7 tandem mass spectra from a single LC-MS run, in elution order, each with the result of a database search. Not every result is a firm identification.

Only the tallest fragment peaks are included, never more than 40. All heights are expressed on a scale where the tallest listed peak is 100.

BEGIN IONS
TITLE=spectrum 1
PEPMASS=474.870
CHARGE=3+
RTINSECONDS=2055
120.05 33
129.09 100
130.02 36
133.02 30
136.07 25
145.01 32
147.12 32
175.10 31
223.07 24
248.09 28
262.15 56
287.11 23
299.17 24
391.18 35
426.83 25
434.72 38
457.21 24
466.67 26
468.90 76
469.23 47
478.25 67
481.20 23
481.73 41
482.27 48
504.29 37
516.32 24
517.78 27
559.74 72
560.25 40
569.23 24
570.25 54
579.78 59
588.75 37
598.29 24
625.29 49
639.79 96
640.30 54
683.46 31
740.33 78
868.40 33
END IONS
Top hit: no peptide assigned

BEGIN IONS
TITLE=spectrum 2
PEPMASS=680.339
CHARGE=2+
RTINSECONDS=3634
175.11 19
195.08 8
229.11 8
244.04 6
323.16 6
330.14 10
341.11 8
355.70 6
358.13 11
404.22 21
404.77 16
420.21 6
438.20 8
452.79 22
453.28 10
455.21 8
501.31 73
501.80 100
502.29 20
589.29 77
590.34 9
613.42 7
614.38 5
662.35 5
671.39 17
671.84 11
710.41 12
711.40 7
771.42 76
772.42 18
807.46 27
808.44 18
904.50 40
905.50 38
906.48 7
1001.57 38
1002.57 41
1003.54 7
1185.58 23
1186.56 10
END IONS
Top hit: not identified

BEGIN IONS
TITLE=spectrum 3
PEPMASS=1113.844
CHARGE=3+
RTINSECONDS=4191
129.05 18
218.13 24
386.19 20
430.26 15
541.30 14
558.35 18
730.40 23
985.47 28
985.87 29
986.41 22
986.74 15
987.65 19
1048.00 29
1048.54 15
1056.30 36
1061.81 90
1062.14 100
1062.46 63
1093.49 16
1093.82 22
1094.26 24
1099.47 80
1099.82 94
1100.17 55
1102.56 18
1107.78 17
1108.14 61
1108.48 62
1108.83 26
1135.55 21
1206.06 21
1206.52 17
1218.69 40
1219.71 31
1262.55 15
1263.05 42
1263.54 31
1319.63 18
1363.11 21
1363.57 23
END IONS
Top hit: unknown

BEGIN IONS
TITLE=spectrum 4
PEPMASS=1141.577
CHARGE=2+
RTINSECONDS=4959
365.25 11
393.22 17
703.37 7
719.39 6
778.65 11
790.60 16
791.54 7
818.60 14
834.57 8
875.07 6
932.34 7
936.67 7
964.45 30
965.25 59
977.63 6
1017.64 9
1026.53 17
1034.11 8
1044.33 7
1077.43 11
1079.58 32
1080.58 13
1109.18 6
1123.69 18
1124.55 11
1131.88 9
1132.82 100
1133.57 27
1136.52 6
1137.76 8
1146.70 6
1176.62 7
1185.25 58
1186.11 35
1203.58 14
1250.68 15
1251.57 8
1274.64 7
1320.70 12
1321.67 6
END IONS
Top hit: no peptide assigned

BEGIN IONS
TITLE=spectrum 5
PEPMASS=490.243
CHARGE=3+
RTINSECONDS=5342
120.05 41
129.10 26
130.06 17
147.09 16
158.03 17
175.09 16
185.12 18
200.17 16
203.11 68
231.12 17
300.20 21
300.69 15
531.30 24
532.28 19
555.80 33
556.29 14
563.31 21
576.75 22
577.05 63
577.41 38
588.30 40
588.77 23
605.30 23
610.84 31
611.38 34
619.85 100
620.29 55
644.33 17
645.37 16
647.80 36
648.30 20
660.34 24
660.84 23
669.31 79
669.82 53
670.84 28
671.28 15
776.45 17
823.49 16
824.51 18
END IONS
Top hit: no peptide assigned

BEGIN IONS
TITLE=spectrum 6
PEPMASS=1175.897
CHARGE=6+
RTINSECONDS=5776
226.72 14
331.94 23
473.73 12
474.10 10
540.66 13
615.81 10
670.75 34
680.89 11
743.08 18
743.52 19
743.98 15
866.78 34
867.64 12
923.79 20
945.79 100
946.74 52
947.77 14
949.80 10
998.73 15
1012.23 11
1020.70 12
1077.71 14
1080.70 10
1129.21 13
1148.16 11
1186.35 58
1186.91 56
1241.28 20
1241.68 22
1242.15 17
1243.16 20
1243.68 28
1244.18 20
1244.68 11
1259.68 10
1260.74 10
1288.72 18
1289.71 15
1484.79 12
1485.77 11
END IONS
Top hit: unidentified

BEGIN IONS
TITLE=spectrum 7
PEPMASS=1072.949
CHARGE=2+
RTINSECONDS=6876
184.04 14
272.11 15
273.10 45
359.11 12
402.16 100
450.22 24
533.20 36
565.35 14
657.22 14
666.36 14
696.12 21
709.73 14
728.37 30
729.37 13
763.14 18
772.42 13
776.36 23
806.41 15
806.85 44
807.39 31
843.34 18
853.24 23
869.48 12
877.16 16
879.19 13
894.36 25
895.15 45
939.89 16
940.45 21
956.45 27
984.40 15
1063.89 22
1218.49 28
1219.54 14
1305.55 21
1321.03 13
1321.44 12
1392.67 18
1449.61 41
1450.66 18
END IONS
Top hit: no peptide assigned

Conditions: Sample organism: Homo sapiens. Cleaved with trypsin. Which instrument and fragmentation? Orbitrap Fusion Lumos and HCD. MS2 resolution: low (0.5 m/z tolerance).